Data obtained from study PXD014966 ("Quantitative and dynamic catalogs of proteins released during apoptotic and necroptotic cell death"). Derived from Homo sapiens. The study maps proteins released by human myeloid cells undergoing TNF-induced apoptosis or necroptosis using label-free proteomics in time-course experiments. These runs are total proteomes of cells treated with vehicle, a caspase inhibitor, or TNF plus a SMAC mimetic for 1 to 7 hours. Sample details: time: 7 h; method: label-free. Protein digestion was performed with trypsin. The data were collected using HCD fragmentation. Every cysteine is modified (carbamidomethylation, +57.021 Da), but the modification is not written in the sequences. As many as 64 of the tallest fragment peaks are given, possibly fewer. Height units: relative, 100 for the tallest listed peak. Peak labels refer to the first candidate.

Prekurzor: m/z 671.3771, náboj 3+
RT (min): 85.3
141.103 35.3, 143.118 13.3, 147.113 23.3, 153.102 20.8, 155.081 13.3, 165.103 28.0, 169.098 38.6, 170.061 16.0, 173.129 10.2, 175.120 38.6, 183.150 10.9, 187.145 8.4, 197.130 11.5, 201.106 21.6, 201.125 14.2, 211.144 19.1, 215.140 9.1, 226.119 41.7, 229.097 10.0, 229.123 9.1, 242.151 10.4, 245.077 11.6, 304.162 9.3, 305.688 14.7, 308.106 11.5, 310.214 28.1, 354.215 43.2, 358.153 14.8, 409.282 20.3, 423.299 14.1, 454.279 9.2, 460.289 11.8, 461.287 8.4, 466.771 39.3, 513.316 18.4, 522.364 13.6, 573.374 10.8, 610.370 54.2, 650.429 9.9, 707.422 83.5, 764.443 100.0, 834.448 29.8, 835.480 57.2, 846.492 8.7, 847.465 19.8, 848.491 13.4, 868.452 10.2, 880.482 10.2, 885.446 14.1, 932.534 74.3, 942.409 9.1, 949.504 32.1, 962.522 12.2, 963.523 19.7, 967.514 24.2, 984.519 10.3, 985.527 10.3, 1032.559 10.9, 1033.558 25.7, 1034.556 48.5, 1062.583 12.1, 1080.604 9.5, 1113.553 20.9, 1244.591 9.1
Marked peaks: 141.103 int. PA-CO; 155.081 int. GP; 169.098 int. PA; 173.129 int. SL-CO; 175.120 y1; 183.150 int. PI-CO; 197.130 b2; 201.125 int. SL; 211.144 int. PI; 226.119 int. PQ; 242.151 int. IQ; 305.688 y5++; 310.214 b3; 354.215 y6++; 409.282 b4; 423.299 int. PIVI; 466.771 y9++; 513.316 y4; 522.364 b5; 610.370 y5; 650.429 b6; 707.422 y6; 764.443 y7; 835.480 y8; 880.482 b8; 932.534 y9; 949.504 b9-H2O; 967.514 b9; 1062.583 b10-H2O; 1080.604 b10
Peptide: VPIVIQDDSLPAGPPPQIR
ID confidence: near certain, 99%
Modifications: none
Formula: C91H150N24O27
Monoisotopic mass: 2011.1102 Da
Precursor mass error: -0.4 ppm
Share of listed intensity explained: 63%
Bonds covered: 14 of 18